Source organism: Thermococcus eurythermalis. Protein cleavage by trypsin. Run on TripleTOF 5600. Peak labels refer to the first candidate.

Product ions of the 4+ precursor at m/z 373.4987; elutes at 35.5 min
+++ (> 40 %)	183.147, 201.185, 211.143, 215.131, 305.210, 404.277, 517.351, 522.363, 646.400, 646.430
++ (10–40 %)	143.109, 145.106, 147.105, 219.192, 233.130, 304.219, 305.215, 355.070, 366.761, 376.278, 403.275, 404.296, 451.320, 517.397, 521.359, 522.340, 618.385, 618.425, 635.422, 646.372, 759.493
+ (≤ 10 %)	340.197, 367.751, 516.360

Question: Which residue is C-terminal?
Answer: Lysine (K)

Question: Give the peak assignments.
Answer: 451.320 y1 | 522.363 y2 | 635.422 y3 | 366.761 y4++ | 404.277 b1 | 517.351 b2 | 646.400 b3 | 759.493 b4 | 376.278 a1 | 618.425 a3 | 305.210 tag ion

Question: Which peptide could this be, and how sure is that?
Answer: (itraq8)-VIEIPLAK(itraq8) (0.99)

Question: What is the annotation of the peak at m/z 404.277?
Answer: The peak at m/z 404.277 is assigned to b1, which represents the first residue (V), charge 1+.

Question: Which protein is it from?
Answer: site-specific DNA-methyltransferase (adenine-specific) (TEU_02250, A0A097QS01), residues 617 to 624.

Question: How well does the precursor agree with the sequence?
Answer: The theoretical m/z is 373.4996, which gives an error of -2.4 ppm.